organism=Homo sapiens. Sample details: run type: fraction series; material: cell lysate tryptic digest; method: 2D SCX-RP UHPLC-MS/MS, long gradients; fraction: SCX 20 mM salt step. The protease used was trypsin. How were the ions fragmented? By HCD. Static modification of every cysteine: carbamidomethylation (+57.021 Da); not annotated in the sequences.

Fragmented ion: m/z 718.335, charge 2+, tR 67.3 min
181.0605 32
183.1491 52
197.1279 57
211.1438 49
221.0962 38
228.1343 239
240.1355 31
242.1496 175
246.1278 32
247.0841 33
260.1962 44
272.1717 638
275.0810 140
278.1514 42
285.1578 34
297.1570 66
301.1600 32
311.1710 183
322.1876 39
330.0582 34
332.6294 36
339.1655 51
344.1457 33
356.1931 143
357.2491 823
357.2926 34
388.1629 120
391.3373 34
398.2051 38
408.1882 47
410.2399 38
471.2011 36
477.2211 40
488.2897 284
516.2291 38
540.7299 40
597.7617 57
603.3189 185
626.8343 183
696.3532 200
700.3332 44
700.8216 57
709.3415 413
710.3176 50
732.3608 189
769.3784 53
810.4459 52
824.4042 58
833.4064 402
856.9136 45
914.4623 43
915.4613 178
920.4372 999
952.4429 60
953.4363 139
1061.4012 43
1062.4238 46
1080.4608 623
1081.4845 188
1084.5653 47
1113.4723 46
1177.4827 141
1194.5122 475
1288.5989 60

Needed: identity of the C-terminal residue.
That is lysine (K).

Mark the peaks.
- 920.44: y8
- 357.25: y3
- 1080.46: y9
- 1194.51: y10
- 833.41: y7
- 488.29: y4
- 228.13: internal LN
- 732.36: y6
- 603.32: y5
- 242.15: b3
- 356.19: b4
- 1177.48: y10-NH3
- 275.08: internal NC
- 388.16: internal LNC
- 597.76: y10^2
- 183.15: internal PI-CO
- 339.17: b4-NH3
- 211.14: internal PI
- 260.20: y2
- 1061.40: b10-H2O
- 516.23: b5
- 285.16: internal GLN
- 247.08: internal NC-CO

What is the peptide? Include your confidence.
AGLNCSTEN(+0.98)MPIK (0.99)

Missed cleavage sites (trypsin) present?
None present.

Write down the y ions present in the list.
y2, y3, y4, y5, y6, y7, y8, y9 and y10.

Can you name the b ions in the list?
b3, b4 and b5.

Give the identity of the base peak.
Identity of m/z 920.4372: y8 - the last 8 residues (STENMPIK), charge 1+.